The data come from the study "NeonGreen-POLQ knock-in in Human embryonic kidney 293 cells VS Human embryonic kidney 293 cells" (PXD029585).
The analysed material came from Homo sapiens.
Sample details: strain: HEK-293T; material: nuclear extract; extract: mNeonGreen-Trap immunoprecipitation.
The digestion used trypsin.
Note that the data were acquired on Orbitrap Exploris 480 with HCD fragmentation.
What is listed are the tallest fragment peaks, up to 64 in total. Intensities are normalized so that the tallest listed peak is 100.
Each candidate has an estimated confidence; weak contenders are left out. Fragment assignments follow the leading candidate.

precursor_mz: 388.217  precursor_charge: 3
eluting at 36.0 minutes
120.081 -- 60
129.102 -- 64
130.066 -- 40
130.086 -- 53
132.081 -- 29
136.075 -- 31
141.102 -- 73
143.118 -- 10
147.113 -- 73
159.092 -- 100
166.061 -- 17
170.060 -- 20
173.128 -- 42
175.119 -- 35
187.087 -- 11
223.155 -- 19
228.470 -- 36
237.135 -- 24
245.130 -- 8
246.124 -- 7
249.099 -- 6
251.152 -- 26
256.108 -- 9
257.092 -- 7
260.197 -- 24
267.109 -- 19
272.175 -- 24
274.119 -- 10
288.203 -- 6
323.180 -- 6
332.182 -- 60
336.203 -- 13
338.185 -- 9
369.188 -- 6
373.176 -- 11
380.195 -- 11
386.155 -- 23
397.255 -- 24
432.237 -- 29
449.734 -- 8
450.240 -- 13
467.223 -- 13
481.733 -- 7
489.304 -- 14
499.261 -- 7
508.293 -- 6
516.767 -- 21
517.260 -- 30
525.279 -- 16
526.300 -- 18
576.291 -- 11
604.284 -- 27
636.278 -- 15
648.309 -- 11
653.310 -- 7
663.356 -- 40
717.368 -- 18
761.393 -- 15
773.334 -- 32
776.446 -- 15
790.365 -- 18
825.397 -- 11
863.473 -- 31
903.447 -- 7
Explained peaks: 129.102 is y1-H2O; 130.086 is y1-NH3; 147.113 is y1; 159.092 is imm W; 260.197 is y2; 272.175 is a2; 323.180 is y5-H2O^2+; 332.182 is y5^2+; 338.185 is internal SLH; 369.188 is b3-H2O; 380.195 is internal LHE; 397.255 is y3; 432.237 is y7^2+; 467.223 is internal SLHE; 508.293 is y4-H2O; 516.767 is y8-NH3^2+; 525.279 is y8^2+; 526.300 is y4; 663.356 is y5; 776.446 is y6; 863.473 is y7; 903.447 is b7
Hits:
- LWSLHEHIK (very high, 99%)
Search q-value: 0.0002 | Organism: Homo sapiens | Observed mass: 1161.629 Da | Residues whose order the peaks leave open: none